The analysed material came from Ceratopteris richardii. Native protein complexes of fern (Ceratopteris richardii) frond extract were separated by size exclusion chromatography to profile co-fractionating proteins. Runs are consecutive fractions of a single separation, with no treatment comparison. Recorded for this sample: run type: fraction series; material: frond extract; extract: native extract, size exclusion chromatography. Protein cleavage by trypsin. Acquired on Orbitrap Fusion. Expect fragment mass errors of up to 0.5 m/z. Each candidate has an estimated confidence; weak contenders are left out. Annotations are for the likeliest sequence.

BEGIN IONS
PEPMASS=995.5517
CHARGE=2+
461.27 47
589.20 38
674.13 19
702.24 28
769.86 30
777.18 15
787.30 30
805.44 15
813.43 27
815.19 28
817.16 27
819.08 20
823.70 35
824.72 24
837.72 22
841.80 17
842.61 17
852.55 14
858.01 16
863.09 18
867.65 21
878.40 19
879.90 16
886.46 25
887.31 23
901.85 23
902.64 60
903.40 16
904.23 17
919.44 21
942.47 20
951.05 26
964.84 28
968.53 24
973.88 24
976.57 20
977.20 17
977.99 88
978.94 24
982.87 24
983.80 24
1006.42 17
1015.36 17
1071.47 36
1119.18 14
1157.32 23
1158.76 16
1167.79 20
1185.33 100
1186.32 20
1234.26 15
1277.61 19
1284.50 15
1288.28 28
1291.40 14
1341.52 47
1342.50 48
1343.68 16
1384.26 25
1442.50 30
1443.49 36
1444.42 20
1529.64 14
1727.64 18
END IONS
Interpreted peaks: 461.27 y5, 589.20 y6, 702.24 y7, 815.19 y8, 886.46 y9, 1071.47 y11, 1185.33 y12, 1284.50 y13, 1341.52 y14, 1442.50 y15, 878.40 y18^2+, 805.44 b8, 919.44 b9, 1529.64 b15, 787.30 b8-H2O, 1157.32 b12-H2O, 1727.64 b18-NH3, 777.18 a8, 1186.32 y12 iso1, 1342.50 y14 iso1
Candidate: YALSLTGVNGQALIQASGVK (secure)
Elemental formula: C88H148N24O28
Theoretical neutral mass: 1989.0895 Da
Backbone bonds with an ion: 11 of 19
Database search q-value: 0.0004
Protein match: X8 domain-containing protein (KP509_38G040000, A0A8T2Q3T7)
Location: 344-363
Protein's organism: Ceratopteris richardii
Residues the ladder does not order: Y1-A2, L3-L5, G10-Q11, A16-K20